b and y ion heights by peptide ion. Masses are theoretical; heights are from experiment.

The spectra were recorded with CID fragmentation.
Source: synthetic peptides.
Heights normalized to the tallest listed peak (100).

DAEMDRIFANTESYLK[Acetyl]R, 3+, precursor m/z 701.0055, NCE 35
229.658 ... 1 y3++, 316.114 ... 10 b3+, 345.224 ... 26 y2+, 354.706 ... 6 y5++, 359.645 ... 1 b6++, 416.187 ... 5 b7++, 419.227 ... 3 y6++, 447.154 ... 5 b4+,
458.309 ... 39 y3+, 469.751 ... 4 y7++, 489.721 ... 15 b8++, 525.240 ... 20 b9++, 526.772 ... 9 y8++, 562.181 ... 15 b5+, 582.261 ... 21 b10++, 621.372 ... 48 y4+,
632.785 ... 72 b11++, 635.825 ... 21 y10++, 692.367 ... 78 y11++, 708.404 ... 100 y5+, 718.282 ... 6 b6+, 740.822 ... 21 b13++, 770.418 ... 8 y12++, 822.354 ... 20 b14++,
827.931 ... 7 y13++, 831.367 ... 30 b7+, 837.446 ... 34 y6+, 878.896 ... 20 b15++, 893.451 ... 21 y14++, 938.494 ... 15 y7+, 957.973 ... 18 y15++, 963.949 ... 54 b16++,
978.435 ... 29 b8+, 1049.472 ... 31 b9+, 1052.537 ... 8 y8+, 1123.574 ... 8 y9+, 1163.515 ... 16 b10+, 1264.563 ... 4 b11+

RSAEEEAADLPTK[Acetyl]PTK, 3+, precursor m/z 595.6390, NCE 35
258.163 ... 1 y4++, 345.213 ... 23 y3+, 351.656 ... 1 b6++, 357.213 ... 33 y6++, 387.175 ... 6 b7++, 413.755 ... 9 y7++, 422.693 ... 8 b8++, 444.220 ... 1 b4+,
471.269 ... 4 y8++, 480.207 ... 19 b9++, 506.787 ... 3 y9++, 515.319 ... 4 y4+, 536.749 ... 63 b10++, 542.306 ... 2 y10++, 573.263 ... 1 b5+, 585.275 ... 2 b11++,
616.366 ... 4 y5+, 635.799 ... 2 b12++, 702.305 ... 4 b6+, 713.419 ... 100 y6+, 720.852 ... 31 b13++, 773.342 ... 6 b7+, 819.902 ... 12 b15++, 826.503 ... 5 y7+,
844.380 ... 4 b8+, 941.530 ... 8 y8+, 959.406 ... 30 b9+, 1012.567 ... 1 y9+, 1072.491 ... 11 b10+

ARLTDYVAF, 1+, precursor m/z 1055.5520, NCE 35
442.277 ... 3 b4+, 557.304 ... 100 b5+, 720.367 ... 9 b6+, 819.436 ... 9 b7+, 890.473 ... 23 b8+

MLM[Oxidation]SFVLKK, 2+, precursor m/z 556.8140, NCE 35
244.184 ... 5 y4++, 245.132 ... 27 b2+, 275.208 ... 12 y2+, 317.718 ... 2 y5++, 361.234 ... 2 y6++, 388.292 ... 17 y3+, 392.167 ... 20 b3+, 434.752 ... 59 y7++,
479.199 ... 17 b4+, 483.761 ... 20 b8++, 487.360 ... 24 y4+, 491.294 ... 93 y8++, 626.268 ... 10 b5+, 634.429 ... 20 y5+, 721.461 ... 66 y6+, 725.336 ... 20 b6+,
838.420 ... 29 b7+, 868.496 ... 100 y7+, 966.515 ... 22 b8+, 981.580 ... 15 y8+

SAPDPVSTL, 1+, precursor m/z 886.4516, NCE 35
320.182 ... 1 y3+, 468.209 ... 2 b5+, 516.303 ... 38 y5+, 567.277 ... 20 b6+, 654.309 ... 11 b7+, 728.383 ... 100 y7+, 755.357 ... 21 b8+, 799.420 ... 1 y8+

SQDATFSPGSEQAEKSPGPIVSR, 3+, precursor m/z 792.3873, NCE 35
314.692 ... 1 y6++, 331.125 ... 6 b3+, 363.219 ... 2 y7++, 402.162 ... 4 b4+, 406.735 ... 2 y8++, 470.782 ... 3 y9++, 503.210 ... 7 b5+, 535.304 ... 1 y10++,
570.822 ... 2 y11++, 571.356 ... 3 y5+, 628.378 ... 3 y6+, 634.852 ... 3 y12++, 650.278 ... 7 b6+, 699.373 ... 9 y13++, 725.430 ... 13 y7+, 737.310 ... 8 b7+,
742.889 ... 3 y14++, 771.400 ... 8 y15++, 782.350 ... 1 b15++, 812.462 ... 4 y8+, 819.926 ... 84 y16++, 825.866 ... 3 b16++, 863.442 ... 93 y17++, 874.392 ... 2 b17++,
936.976 ... 93 y18++, 940.557 ... 1 y9+, 951.429 ... 1 b19++, 978.416 ... 3 b10+, 987.500 ... 75 y19++, 1007.971 ... 1 b20++, 1023.019 ... 33 y20++, 1057.505 ... 2 b21++,
1080.532 ... 100 y21++, 1107.459 ... 1 b11+, 1235.517 ... 2 b12+

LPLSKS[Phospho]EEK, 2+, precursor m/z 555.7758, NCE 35
211.144 ... 13 b2+, 276.155 ... 30 y2+, 286.602 ... 1 y4++, 324.228 ... 8 b3+, 350.649 ... 1 y5++, 353.680 ... 2 b6++, 394.165 ... 2 y6++, 405.198 ... 6 y3+,
411.260 ... 14 b4+, 450.707 ... 100 y7++, 482.723 ... 8 b8++, 499.234 ... 84 y8++, 539.355 ... 37 b5+, 572.196 ... 6 y4+, 700.291 ... 7 y5+, 787.323 ... 12 y6+,
835.396 ... 8 b7+, 900.407 ... 17 y7+, 964.439 ... 9 b8+, 997.460 ... 3 y8+

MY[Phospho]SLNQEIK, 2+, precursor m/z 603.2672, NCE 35
260.197 ... 7 y2+, 375.077 ... 54 b2+, 389.239 ... 6 y3+, 462.109 ... 13 b3+, 517.298 ... 11 y4+, 537.747 ... 4 y8++, 575.194 ... 10 b4+, 631.341 ... 31 y5+,
689.236 ... 7 b5+, 744.425 ... 12 y6+, 817.295 ... 5 b6+, 831.457 ... 100 y7+, 946.338 ... 9 b7+, 1059.422 ... 10 b8+, 1074.487 ... 23 y8+

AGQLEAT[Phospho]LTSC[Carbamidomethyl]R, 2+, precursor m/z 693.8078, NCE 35
257.124 ... 6 b3+, 335.150 ... 11 y2+, 370.208 ... 17 b4+, 422.182 ... 74 y3+, 444.686 ... 4 y7++, 499.251 ... 20 b5+, 523.229 ... 100 y4+, 565.749 ... 9 y9++,
570.288 ... 20 b6+, 629.779 ... 18 y10++, 636.313 ... 53 y5+, 658.289 ... 16 y11++, 817.327 ... 18 y6+, 864.386 ... 4 b8+, 888.365 ... 31 y7+, 965.434 ... 9 b9+,
1017.407 ... 16 y8+, 1052.466 ... 2 b10+, 1130.491 ... 14 y9+, 1212.497 ... 1 b11+, 1258.550 ... 2 y10+

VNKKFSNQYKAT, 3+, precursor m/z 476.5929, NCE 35
191.103 ... 6 y2+, 214.119 ... 14 b2+, 305.663 ... 4 y5++, 309.192 ... 6 b5++, 319.198 ... 4 y3+, 342.214 ... 2 b3+, 352.708 ... 12 b6++, 362.685 ... 18 y6++,
406.201 ... 4 y7++, 409.730 ... 12 b7++, 470.309 ... 76 b4+, 482.261 ... 10 y4+, 543.783 ... 37 y9++, 555.291 ... 12 b9++, 607.830 ... 84 y10++, 610.320 ... 20 y5+,
617.377 ... 4 b5+, 619.338 ... 69 b10++, 654.857 ... 100 b11++, 664.852 ... 96 y11++, 724.362 ... 4 y6+, 811.394 ... 2 y7+, 818.452 ... 2 b7+, 946.510 ... 2 b8+,
958.463 ... 4 y8+, 1109.574 ... 4 b9+

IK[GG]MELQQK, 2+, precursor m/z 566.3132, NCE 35
275.171 ... 4 y2+, 356.229 ... 18 b2+, 403.230 ... 4 y3+, 429.231 ... 2 b6++, 487.270 ... 10 b3+, 493.260 ... 3 b7++, 509.771 ... 55 y7++, 516.314 ... 16 y4+,
616.312 ... 7 b4+, 645.357 ... 17 y5+, 729.396 ... 10 b5+, 776.397 ... 100 y6+, 857.455 ... 9 b6+, 985.514 ... 9 b7+, 1018.535 ... 3 y7+

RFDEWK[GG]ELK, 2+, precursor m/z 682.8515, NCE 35
260.197 ... 27 y2+, 274.627 ... 2 b4++, 304.177 ... 9 b2+, 316.192 ... 2 y4++, 389.239 ... 13 y3+, 409.232 ... 2 y5++, 419.204 ... 51 b3+, 473.753 ... 4 y6++,
488.735 ... 11 b6++, 531.267 ... 12 y7++, 548.246 ... 44 b4+, 553.257 ... 28 b7++, 604.801 ... 11 y8++, 609.799 ... 38 b8++, 631.377 ... 33 y4+, 734.326 ... 49 b5+,
817.457 ... 29 y5+, 946.499 ... 47 y6+, 976.464 ... 40 b6+, 1061.526 ... 10 y7+, 1105.506 ... 100 b7+, 1208.595 ... 5 y8+, 1218.590 ... 59 b8+

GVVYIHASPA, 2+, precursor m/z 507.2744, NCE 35
157.097 ... 2 b2+, 187.108 ... 38 y2+, 256.166 ... 7 b3+, 274.140 ... 1 y3+, 414.224 ... 1 b8++, 419.229 ... 5 b4+, 429.229 ... 31 y8++, 462.751 ... 7 b9++,
478.764 ... 34 y9++, 482.236 ... 6 y5+, 532.313 ... 3 b5+, 595.320 ... 9 y6+, 669.372 ... 4 b6+, 740.409 ... 3 b7+, 758.383 ... 22 y7+, 827.441 ... 100 b8+,
857.452 ... 17 y8+